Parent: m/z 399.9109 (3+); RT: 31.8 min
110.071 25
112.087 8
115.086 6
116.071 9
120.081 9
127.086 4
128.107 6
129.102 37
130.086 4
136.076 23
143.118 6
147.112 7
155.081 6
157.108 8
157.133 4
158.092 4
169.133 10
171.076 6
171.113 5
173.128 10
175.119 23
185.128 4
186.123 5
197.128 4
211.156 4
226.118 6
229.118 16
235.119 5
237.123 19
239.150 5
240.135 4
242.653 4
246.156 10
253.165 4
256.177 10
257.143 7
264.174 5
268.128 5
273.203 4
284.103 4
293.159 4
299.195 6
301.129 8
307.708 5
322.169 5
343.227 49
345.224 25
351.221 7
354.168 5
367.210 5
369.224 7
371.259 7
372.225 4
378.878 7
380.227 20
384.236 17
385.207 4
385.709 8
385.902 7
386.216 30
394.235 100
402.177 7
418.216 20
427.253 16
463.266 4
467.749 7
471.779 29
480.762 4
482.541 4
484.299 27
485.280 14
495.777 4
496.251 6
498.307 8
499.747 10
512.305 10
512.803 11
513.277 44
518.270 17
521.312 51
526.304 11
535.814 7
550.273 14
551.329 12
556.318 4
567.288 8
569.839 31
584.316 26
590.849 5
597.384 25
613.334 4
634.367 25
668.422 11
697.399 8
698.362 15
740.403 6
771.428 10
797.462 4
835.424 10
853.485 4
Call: RVQEALRVAR
Conf.: 99%
Mods: none; Formula: C50H92N20O14; Calculated monoisotopic mass: 1196.7102 Da; Bond coverage: 9 of 9; Neutral mass: 1196.711 Da
Assigned peaks:
| m/z | ion |
|---|---|
| 112.087 | imm R-NH3 |
| 120.081 | b2-NH3++ |
| 143.118 | int(VA-CO) |
| 157.108 | y1-H2O |
| 157.133 | int(AL-CO) |
| 158.092 | y1-NH3 |
| 171.113 | int(VA) |
| 175.119 | y1 |
| 185.128 | int(AL) |
| 239.150 | b2-NH3 |
| 242.653 | y4-NH3++ |
| 246.156 | y2 |
| 256.177 | b2 |
| 257.143 | b4++ |
| 299.195 | y5-NH3++ |
| 307.708 | y5++ |
| 343.227 | y6++ |
| 345.224 | y3 |
| 367.210 | b3-NH3 |
| 384.236 | b3 |
| 394.235 | precursor-NH3+++ |
| 427.253 | b7++ |
| 463.266 | y8-NH3++ |
| 471.779 | y8++ |
| 484.299 | y4-NH3 |
| 485.280 | a4 |
| 496.251 | b4-NH3 |
| 512.305 | b9++ |
| 512.803 | y9-NH3++ |
| 513.277 | b4 |
| 521.312 | y9++ |
| 556.318 | a5 |
| 567.288 | b5-NH3 |
| 584.316 | b5 |
| 597.384 | y5-NH3 |
| 668.422 | y6-NH3 |
| 697.399 | b6 |
| 797.462 | y7-NH3 |

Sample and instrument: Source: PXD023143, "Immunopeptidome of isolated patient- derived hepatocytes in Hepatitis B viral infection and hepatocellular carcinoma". Species of origin: Homo sapiens. The sample: extract: HLA-I bound peptides (immunoprecipitation). The peptides went into the measurement without being digested by a protease. MS/MS on Orbitrap Fusion Lumos, fragmentation by HCD.